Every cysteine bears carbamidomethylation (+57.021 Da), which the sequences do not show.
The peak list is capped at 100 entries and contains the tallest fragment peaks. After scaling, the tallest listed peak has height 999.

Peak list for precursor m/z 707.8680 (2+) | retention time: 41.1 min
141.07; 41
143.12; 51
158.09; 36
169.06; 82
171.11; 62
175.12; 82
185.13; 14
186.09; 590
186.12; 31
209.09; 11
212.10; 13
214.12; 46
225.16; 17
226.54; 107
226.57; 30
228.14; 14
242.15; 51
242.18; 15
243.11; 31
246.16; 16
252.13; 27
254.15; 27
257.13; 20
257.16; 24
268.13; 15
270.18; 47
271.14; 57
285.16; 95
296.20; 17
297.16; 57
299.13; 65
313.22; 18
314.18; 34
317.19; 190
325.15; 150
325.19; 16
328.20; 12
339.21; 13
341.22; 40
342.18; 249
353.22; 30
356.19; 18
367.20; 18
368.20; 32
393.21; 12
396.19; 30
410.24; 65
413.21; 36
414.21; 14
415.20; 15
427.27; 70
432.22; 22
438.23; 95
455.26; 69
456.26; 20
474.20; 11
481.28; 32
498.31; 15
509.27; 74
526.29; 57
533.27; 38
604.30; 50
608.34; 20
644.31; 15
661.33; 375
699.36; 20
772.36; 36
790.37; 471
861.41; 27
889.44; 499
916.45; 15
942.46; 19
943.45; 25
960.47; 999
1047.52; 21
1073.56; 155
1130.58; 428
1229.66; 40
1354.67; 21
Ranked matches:
- ANVGIAVEGATDAAR 99%
Mods: none
Monoisotopic mass: 1413.7212 Da
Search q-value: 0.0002
Observed mass: 1413.721 Da
Annotation: [(143.12, "int(GI-CO)"), (158.09, "a2"), (169.06, "b2-NH3"), (171.11, "int(GI)"), (175.12, "y1"), (185.13, "int(IA)"), (186.09, "b2"), (186.12, "int(NV-CO)"), (214.12, "int(NV)"), (242.15, "int(GIA)"), (246.16, "y2"), (257.16, "a3"), (268.13, "b3-NH3"), (270.18, "int(VGI)"), (271.14, "int(NVG)"), (285.16, "b3"), (314.18, "a4"), (317.19, "y3"), (325.15, "b4-NH3"), (341.22, "int(VGIA)"), (342.18, "b4"), (414.21, "y4-H2O"), (415.20, "y4-NH3"), (432.22, "y4"), (438.23, "b5-NH3"), (455.26, "b5"), (498.31, "a6"), (509.27, "b6-NH3"), (526.29, "b6"), (533.27, "y5"), (604.30, "y6"), (608.34, "b7-NH3"), (661.33, "y7"), (699.36, "parent-NH3 2+"), (772.36, "y8-H2O"), (790.37, "y8"), (889.44, "y9"), (942.46, "y10-H2O"), (943.45, "y10-NH3"), (960.47, "y10"), (1073.56, "y11"), (1130.58, "y12"), (1229.66, "y13")]

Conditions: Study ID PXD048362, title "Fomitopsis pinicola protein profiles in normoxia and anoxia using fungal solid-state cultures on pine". The sample was obtained from Fomitopsis pinicola. The digestion used trypsin. For these measurements the instrument was Orbitrap Exploris 480.